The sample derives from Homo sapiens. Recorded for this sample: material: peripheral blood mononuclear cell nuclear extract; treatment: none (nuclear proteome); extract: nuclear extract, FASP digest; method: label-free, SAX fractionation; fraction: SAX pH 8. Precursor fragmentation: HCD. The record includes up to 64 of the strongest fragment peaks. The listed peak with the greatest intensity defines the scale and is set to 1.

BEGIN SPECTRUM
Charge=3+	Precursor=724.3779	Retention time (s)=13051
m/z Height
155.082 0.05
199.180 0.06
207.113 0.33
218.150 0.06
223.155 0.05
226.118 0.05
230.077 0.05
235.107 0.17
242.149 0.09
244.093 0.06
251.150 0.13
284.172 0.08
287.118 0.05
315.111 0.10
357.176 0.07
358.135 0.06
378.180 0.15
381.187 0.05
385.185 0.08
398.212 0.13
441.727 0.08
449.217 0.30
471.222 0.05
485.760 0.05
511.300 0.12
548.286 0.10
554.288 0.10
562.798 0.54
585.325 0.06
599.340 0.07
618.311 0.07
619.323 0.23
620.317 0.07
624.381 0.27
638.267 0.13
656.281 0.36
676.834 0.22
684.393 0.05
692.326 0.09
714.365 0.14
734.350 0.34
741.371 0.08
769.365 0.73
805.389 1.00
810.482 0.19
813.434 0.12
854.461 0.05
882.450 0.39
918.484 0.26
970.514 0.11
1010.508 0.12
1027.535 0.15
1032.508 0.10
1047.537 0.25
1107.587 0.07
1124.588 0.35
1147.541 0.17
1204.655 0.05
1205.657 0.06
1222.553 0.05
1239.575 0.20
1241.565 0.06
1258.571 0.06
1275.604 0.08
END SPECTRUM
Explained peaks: 562.798 [y10(2+)]; 1124.588 [y10]; 207.113 [a2]; 624.381 [y5]; 1047.537 [b9]; 810.482 [y7]; 235.107 [b2]; 1027.535 [y9]; 398.212 [y3]; 1010.508 [y9-17]; 511.300 [y4]; 970.514 [y8]; 554.288 [y10-17(2+)]; 315.111 [internal-PGC(cam)]; 692.326 [b6]; 284.172 [y2]; 618.311 [y11-18(2+)]; 485.760 [y8(2+)]; 381.187 [y3-17]
Call: SFVDKDLLEPGC(cam)SVLLNHK - 0.99
Molecular formula: C96H155N25O30S
Calculated monoisotopic mass: 2170.1092 Da
Precursor error: +1.2 ppm
Share of listed intensity explained: 33%
Bonds covered: 10 of 18
Species: Homo sapiens
Measured neutral mass: 2170.112 Da
Order taken from the database: S1-F2, V3-D6, L7-E9, S13-V14, H18-K19